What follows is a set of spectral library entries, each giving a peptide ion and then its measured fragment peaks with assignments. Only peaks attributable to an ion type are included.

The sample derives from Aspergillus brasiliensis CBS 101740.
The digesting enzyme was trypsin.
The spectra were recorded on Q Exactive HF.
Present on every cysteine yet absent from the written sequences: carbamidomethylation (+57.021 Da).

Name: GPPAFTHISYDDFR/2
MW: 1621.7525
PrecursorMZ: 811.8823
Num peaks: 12
127.09 62 a2
155.08 62 b2
175.12 33 y1
252.13 39 b3
322.19 100 y2
437.21 23 y3
802.33 29 y6
915.42 24 y7
1052.47 42 y8
1300.59 18 y10
1301.58 32 b12
1468.68 44 y12
How sure: 99%